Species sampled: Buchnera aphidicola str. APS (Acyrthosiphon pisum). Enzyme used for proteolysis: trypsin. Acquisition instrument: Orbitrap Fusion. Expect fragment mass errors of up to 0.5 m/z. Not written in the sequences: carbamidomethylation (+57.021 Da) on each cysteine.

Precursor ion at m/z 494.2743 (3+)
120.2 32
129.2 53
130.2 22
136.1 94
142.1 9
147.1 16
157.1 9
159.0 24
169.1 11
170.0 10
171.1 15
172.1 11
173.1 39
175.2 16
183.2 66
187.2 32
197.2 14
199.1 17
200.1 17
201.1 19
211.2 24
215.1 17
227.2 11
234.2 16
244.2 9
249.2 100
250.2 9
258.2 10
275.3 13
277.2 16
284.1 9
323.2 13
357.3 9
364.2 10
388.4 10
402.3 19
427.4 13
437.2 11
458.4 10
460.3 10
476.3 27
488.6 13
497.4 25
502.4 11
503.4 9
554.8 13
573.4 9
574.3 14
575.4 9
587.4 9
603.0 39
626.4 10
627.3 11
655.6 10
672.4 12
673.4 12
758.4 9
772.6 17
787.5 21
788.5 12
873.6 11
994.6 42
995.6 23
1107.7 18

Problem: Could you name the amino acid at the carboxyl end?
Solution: K, that is, lysine.

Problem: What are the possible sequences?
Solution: YIPLSEFENIKK (confidence 0.99)

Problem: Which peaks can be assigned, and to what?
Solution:
  249.2 a2
  136.1 imm Y
  129.2 y1-H2O
  994.6 y8
  603.0 y10^2+
  120.2 imm F
  995.6 y8 isotope
  1107.7 y9
  277.2 b2
  147.1 y1
  574.3 b5
  488.6 precursor-H2O^3+
  275.3 y2
  554.8 y9^2+
  502.4 y4
  388.4 y3
  258.2 y2-NH3

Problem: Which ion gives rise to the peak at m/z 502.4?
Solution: The ion observed at m/z 502.4 is y4. It represents the last 4 residues (NIKK), charge 1+.

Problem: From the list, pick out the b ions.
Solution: b2 and b5.

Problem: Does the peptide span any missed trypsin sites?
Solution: Cleavage was missed after K11, for a total of 1.

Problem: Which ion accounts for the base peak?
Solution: The annotation at m/z 249.2 is a2, which stands for the first 2 residues (YI), charge 1+, minus CO.